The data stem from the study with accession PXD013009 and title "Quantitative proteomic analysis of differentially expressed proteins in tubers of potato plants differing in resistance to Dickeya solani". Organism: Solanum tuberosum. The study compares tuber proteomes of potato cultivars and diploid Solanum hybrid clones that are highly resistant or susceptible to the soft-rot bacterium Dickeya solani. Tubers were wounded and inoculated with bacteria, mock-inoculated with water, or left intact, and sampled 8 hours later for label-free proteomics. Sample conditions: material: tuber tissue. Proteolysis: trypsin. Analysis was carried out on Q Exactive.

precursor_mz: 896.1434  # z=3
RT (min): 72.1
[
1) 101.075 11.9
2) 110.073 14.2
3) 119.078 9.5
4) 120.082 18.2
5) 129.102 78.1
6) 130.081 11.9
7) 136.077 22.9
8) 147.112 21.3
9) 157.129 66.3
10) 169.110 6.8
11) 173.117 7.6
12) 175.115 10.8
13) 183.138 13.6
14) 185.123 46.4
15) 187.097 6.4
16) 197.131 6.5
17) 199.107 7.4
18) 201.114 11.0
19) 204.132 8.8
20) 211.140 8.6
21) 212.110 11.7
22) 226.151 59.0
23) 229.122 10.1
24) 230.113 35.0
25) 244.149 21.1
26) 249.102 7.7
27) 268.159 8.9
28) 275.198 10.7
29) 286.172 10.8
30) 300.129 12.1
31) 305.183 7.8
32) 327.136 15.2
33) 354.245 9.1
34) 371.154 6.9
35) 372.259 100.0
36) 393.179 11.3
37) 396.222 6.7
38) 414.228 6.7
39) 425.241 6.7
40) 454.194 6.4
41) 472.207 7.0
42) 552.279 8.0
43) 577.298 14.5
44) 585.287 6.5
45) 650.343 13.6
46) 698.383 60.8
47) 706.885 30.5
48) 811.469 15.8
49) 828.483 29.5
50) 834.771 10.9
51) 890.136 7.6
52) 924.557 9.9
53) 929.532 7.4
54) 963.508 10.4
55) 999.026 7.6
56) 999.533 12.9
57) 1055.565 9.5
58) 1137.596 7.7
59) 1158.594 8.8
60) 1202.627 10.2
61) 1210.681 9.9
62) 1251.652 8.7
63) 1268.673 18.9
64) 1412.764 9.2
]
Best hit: AITQYIAHTYADKGTQLLPNDPKK
Reliability: 0.99
PTMs: none; Calculated monoisotopic mass: 2685.4126 Da; Precursor mass error: -1.6 ppm; Intensity explained: 44%; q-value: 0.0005; Measured neutral mass: 2685.408 Da; Order not shown by the fragments: A1-I2, H8-T9, Y10-K13, G14-Q16, P19-N20, P22-K23
Fragment assignments: 110.073 immonium H | 129.102 y1-H2O | 136.077 immonium Y | 147.112 y1 | 244.149 y4^2+ | 286.172 b3 | 372.259 y3 | 393.179 int TQY | 396.222 b4-H2O | 414.228 b4 | 552.279 int PNDPK | 577.298 b5 | 698.383 y6 | 811.469 y7 | 834.771 y22^3+ | 890.136 parent-H2O^3+ | 924.557 y8 | 963.508 y17^2+ | 999.026 y18^2+ | 999.533 b9 | 1055.565 y19^2+ | 1210.681 y11 | 1251.652 y22^2+